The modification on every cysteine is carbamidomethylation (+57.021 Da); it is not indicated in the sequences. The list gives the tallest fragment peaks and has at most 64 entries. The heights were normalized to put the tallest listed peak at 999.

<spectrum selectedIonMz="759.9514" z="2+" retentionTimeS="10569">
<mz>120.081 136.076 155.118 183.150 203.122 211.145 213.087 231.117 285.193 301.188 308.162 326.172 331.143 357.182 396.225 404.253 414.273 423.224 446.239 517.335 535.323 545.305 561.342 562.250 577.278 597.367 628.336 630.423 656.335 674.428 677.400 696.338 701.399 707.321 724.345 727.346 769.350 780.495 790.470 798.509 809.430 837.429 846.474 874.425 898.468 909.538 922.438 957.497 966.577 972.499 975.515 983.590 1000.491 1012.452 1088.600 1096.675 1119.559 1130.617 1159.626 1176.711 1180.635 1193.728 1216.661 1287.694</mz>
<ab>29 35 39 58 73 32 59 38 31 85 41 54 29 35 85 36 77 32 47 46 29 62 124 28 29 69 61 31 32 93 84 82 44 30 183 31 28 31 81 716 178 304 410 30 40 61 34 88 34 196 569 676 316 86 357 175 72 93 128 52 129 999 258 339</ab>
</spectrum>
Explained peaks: {"y4+": 404.253, "y5+": 517.335, "y6+": 630.423, "y8+": 798.509, "y10+": 983.590, "y11+": 1096.675, "y12+": 1193.728, "y12++": 597.367, "b2+": 213.087, "b3+": 326.172, "b4+": 423.224, "y8-H2O+": 780.495, "y9-NH3+": 909.538, "y12-NH3+": 1176.711, "b3-H2O+": 308.162, "internal PIGQ": 396.225}
Candidates:
1. DPLPIGQPALLGTVK (99%)
Monoisotopic mass: 1517.8817 Da
Error: +4.3 ppm
Bonds covered: 8 of 14
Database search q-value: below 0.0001
Source protein: Uncharacterized protein (BN1205_070140, A0A125YG06)
Protein's organism: Toxoplasma gondii
Order not shown by the fragments: D1-P2, G6-Q7, P8-A9, G12-K15
Probably co-isolated: VMAGALEGDLFIGPK (2+, m/z 759.41): b2+ 231.117, y3+ 301.188, y4+ 414.273, y5+ 561.342, y6+ 674.428, y8+ 846.474, y9+ 975.515, y10+ 1088.600, y12+ 1216.661, y13+ 1287.694

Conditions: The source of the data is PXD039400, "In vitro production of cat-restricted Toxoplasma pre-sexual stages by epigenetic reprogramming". Organisms in this study: Homo sapiens and Toxoplasma gondii RH. Enzymatic digestion was performed using trypsin. The spectra were recorded on Q Exactive HF.